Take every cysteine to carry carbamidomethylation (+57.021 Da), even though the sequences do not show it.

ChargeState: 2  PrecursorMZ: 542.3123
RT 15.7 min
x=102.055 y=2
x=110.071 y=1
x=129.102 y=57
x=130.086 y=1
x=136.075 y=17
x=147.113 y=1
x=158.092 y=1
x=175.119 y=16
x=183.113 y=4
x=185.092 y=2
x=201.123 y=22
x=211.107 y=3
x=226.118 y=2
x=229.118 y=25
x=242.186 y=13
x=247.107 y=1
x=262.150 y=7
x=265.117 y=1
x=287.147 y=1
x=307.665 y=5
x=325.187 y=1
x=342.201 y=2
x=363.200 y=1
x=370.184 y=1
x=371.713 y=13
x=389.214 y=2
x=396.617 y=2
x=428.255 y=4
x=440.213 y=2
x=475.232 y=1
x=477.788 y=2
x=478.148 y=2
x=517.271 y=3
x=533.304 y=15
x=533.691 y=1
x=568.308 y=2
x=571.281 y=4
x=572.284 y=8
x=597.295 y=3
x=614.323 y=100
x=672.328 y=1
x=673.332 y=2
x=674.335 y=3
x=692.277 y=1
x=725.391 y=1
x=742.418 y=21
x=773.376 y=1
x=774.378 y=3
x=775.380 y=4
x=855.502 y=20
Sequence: EVIKPQVDR
ID confidence: 99%
Modified residues: none | Molecular formula: C47H82N14O15 | Monoisotopic mass: 1082.6084 Da | Bonds covered: 7 of 8 | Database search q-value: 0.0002 | Residues whose order the peaks leave open: V7-D8
Peak identities: {"614.323": "y5", "229.118": "b2", "201.123": "a2", "742.418": "y6", "855.502": "y7", "175.119": "y1", "533.304": "precursor-H2O²⁺", "371.713": "y6²⁺", "242.186": "internal-IK", "307.665": "y5²⁺", "428.255": "y7²⁺", "211.107": "b2-H2O", "517.271": "y4", "597.295": "y5-NH3", "342.201": "b3", "389.214": "y3", "226.118": "internal-PQ", "477.788": "y8²⁺", "102.055": "a1", "440.213": "internal-PQVD", "363.200": "y6-NH3²⁺", "325.187": "internal-PQV", "158.092": "y1-NH3", "725.391": "y6-NH3"}

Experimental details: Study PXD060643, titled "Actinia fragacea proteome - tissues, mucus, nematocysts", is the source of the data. Organism(s): Actinia fragacea. Recorded for this sample: material: nematocysts; extract: SDT buffer protein extract, trypsin digest. The proteins were cleaved with trypsin. Mass spectrometer used: Q Exactive HF.